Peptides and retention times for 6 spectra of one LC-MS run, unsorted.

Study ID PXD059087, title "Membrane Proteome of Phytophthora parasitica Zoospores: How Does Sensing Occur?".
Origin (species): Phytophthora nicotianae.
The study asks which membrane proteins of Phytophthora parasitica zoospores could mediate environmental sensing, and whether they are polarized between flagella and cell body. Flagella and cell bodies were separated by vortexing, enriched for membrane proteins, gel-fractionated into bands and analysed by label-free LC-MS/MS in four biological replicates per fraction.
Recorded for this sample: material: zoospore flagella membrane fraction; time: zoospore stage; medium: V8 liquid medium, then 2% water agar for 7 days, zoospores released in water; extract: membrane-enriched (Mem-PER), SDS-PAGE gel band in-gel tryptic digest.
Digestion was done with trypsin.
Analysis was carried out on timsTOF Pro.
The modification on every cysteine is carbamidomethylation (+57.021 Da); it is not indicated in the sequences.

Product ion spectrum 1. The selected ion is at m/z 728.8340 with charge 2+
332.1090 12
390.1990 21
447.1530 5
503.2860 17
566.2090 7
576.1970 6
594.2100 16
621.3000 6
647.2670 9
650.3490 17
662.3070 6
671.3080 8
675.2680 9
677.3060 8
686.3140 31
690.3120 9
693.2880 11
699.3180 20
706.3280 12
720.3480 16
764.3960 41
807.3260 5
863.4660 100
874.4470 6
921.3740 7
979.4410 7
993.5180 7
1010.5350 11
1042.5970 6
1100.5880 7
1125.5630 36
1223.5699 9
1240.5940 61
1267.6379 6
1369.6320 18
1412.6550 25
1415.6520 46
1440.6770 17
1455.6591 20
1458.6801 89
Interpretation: SEDDFVNFLNEK, probability 99%
Matched peaks: 332.1090 [b3], 390.1990 [y3], 503.2860 [y4], 566.2090 [a5], 576.1970 [b5-18], 594.2100 [b5], 650.3490 [y5], 675.2680 [b6-18], 764.3960 [y6], 807.3260 [b7], 863.4660 [y7], 993.5180 [y8-17], 1010.5350 [y8], 1125.5630 [y9], 1223.5699 [y10-17], 1240.5940 [y10], 1369.6320 [y11]
Retention time: 33.8 min

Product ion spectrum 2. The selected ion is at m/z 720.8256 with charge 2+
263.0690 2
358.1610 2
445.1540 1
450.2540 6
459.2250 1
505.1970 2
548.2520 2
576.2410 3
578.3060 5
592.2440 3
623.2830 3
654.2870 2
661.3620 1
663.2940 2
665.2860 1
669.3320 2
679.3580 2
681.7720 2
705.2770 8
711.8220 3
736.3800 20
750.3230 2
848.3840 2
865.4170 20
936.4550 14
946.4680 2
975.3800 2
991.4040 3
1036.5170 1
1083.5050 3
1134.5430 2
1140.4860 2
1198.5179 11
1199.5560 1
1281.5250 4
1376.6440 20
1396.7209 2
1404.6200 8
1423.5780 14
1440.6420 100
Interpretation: LEDM[Oxidation]AEGTQFQR, probability 99%
Matched peaks: 358.1610 [b3], 505.1970 [b4], 576.2410 [b5], 578.3060 [y4], 679.3580 [y5], 705.2770 [b6], 711.8220 [precursor-18^2], 736.3800 [y6], 848.3840 [y7-17], 865.4170 [y7], 936.4550 [y8], 991.4040 [b9], 1198.5179 [y10], 1440.6420 [precursor]
Retention time: 12.6 min

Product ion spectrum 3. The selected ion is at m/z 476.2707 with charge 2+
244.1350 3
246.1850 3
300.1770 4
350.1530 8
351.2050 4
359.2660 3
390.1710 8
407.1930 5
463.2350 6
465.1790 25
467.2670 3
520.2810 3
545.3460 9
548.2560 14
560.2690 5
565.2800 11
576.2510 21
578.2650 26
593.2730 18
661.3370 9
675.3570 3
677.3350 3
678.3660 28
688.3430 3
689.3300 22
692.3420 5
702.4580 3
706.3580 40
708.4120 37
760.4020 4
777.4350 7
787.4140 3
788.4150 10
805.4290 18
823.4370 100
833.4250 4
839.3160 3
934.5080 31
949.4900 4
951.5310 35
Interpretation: KDYWLVK, probability 99%
Matched peaks: 246.1850 [y2], 350.1530 [YW internal], 359.2660 [y3], 390.1710 [b3-17], 407.1930 [b3], 463.2350 [YWL internal], 465.1790 [DYW internal], 467.2670 [precursor-18^2], 545.3460 [y4], 565.2800 [a4], 576.2510 [b4-17], 578.2650 [DYWL internal], 593.2730 [b4], 678.3660 [a5], 688.3430 [b5-18], 689.3300 [b5-17], 706.3580 [b5], 708.4120 [y5], 777.4350 [a6], 787.4140 [b6-18], 805.4290 [b6], 823.4370 [y6], 951.5310 [precursor]
Retention time: 16.8 min

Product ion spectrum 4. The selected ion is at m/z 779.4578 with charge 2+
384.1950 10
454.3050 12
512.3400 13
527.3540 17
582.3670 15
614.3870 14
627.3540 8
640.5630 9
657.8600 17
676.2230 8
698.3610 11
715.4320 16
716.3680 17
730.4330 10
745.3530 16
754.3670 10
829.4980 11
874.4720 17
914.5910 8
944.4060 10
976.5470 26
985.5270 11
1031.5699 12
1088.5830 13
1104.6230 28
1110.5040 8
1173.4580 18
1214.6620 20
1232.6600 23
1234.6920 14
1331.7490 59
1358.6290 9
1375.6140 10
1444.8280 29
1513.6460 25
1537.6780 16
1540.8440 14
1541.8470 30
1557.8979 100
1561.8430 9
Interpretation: LIVQQFNTSPAVLK, probability 99%
Matched peaks: 454.3050 [b4], 527.3540 [y5], 582.3670 [b5], 614.3870 [y6], 657.8600 [y12-17^2], 715.4320 [y7], 829.4980 [y8], 976.5470 [y9], 1031.5699 [b9], 1104.6230 [y10], 1214.6620 [y11-18], 1232.6600 [y11], 1331.7490 [y12], 1444.8280 [y13]
Retention time: 30.3 min

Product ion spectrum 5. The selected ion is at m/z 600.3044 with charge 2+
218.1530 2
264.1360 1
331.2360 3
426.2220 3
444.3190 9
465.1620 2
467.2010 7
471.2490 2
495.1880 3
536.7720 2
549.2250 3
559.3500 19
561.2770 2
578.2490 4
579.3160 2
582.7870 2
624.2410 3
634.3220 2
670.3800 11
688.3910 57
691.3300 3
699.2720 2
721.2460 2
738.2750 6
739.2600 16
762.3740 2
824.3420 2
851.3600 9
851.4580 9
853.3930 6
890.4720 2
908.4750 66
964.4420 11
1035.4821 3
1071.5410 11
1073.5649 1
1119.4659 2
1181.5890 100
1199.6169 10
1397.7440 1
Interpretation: QYGYEDLLAK, probability 99%
Matched peaks: 218.1530 [y2], 264.1360 [a2], 331.2360 [y3], 444.3190 [y4], 465.1620 [GYED internal], 471.2490 [EDLL internal], 495.1880 [b4-17], 559.3500 [y5], 624.2410 [b5-17], 670.3800 [y6-18], 688.3910 [y6], 738.2750 [b6-18], 739.2600 [b6-17], 851.3600 [b7-18], 851.4580 [y7], 890.4720 [y8-18], 908.4750 [y8], 964.4420 [b8-18], 1035.4821 [b9-18], 1071.5410 [y9]
Retention time: 27.2 min

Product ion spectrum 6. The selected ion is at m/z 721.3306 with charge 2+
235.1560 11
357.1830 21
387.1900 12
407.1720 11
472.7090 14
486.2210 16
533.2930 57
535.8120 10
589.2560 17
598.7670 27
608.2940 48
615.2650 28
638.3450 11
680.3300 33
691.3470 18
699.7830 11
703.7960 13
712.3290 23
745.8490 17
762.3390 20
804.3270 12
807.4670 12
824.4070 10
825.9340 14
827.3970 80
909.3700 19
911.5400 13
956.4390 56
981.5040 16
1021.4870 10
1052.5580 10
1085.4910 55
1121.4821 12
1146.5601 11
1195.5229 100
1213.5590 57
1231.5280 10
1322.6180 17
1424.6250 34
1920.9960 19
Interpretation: DLQEEFM[Oxidation]GTEVK, probability 99%
Matched peaks: 357.1830 [b3], 387.1900 [GTEV internal], 486.2210 [b4], 533.2930 [y5], 598.7670 [y10-17^2], 615.2650 [b5], 680.3300 [y6], 712.3290 [precursor-18^2], 762.3390 [b6], 827.3970 [y7], 909.3700 [b7], 956.4390 [y8], 1021.4870 [y9-64], 1085.4910 [y9], 1195.5229 [y10-18], 1213.5590 [y10]
Retention time: 24.5 min